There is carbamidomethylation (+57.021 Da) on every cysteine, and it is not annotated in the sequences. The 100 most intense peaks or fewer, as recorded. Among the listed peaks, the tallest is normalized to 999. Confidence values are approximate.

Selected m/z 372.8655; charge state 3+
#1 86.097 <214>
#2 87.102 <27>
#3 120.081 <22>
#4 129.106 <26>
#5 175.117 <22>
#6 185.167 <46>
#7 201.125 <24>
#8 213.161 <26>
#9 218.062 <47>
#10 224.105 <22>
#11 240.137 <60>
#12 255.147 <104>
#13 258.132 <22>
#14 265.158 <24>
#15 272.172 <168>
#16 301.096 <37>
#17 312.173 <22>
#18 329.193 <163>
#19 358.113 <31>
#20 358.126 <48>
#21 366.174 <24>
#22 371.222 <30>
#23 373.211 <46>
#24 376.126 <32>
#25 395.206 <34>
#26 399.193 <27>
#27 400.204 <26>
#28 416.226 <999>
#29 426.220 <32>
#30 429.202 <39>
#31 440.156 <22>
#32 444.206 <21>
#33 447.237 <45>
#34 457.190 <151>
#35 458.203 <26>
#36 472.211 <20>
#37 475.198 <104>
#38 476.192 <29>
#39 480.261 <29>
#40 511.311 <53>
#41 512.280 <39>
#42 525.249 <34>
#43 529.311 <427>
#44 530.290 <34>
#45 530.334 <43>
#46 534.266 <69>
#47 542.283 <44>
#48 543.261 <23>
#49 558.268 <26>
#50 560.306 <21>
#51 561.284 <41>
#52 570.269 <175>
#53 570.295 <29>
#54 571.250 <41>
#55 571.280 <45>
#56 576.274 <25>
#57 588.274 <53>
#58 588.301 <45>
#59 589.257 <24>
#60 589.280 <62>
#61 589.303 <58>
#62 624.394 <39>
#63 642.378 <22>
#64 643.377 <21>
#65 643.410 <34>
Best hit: GCGTVLLSGPR
Match confidence: 99%
Formula: C46H81N15O15S; Monoisotopic mass: 1115.5757 Da; Precursor mass error: -0.9 ppm; Cleavages seen: 9 of 10; Organism: Homo sapiens; Residues whose order the peaks leave open: G3-T4
Assigned peaks: y(1) 175.117 | y(2) 272.172 | y(3) 329.193 | y(4) 416.226 | y(5) 529.311 | y(5)^2 265.158 | y(10)^2 530.290 | b(2) 218.062 | b(4) 376.126 | b(5) 475.198 | b(6) 588.274 | y(2)-NH3 255.147 | y(3)-NH3 312.173 | y(4)-NH3 399.193 | y(5)-NH3 512.280 | y(6)-H2O 624.394 | b(4)-H2O 358.113 | b(5)-H2O 457.190 | b(6)-H2O 570.269 | int. VL-CO 185.167 | int. TV 201.125 | int. VL 213.161 | immonium L/I 86.097 | immonium L/I+i 87.102

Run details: Species sampled: Homo sapiens. Sample details: material: induced pluripotent stem cells; strain: 32R1-P32. enzyme=trypsin. Measured on TripleTOF 5600.